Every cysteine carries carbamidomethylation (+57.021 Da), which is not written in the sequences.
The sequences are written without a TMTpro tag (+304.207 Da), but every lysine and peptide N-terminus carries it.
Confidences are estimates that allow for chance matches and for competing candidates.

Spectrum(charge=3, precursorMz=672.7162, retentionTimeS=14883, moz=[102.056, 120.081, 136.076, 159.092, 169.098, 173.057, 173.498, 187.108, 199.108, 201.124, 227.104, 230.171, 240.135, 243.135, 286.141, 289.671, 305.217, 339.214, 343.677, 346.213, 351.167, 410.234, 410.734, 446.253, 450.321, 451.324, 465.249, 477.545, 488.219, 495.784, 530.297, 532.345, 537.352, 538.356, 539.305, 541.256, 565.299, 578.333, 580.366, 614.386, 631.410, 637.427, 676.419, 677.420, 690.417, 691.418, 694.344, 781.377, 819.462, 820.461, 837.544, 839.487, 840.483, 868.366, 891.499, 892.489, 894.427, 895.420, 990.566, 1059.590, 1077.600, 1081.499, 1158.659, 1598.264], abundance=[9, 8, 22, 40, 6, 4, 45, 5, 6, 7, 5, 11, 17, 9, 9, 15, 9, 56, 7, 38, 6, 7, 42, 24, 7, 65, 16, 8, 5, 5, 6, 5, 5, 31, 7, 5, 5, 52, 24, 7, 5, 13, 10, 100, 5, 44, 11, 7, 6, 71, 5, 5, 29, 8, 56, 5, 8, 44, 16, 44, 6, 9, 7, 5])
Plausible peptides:
1. CLLEAVSVYPEK (very strong, 99%)
Mods: only the fixed ones; Chemical formula: C79[13C]14H152N16[15N]4O26S; Theoretical neutral mass: 2015.1258 Da; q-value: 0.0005; From protein: Proteasome adapter and scaffold protein ECM29 (Ecpas, Q6PDI5); Location: 670-681; Observed mass: 2015.127 Da; Residues the ladder does not order: none
Matched peaks:
  677.420 y3
  820.461 b4
  451.324 y1
  891.499 b5
  339.214 y3++
  578.333 b2
  691.418 b3
  1059.590 b7-H2O
  840.483 y4
  580.366 y2
  136.076 immonium Y
  990.566 b6
  465.249 b1
  243.135 int. LE
  102.056 immonium E
  305.217 cleaved tag
  1158.659 b8-H2O
  199.108 int. PE-CO
  1077.600 b7
  169.098 int. VS-H2O
  227.104 int. PE
  187.108 int. VS

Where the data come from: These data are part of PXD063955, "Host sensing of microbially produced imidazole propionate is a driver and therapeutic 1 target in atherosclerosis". Organism(s): Mus musculus. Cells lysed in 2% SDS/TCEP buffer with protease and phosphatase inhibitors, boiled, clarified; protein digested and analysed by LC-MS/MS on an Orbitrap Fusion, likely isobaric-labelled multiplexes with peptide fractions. Digest: trypsin. Instrument: Orbitrap Fusion, HCD.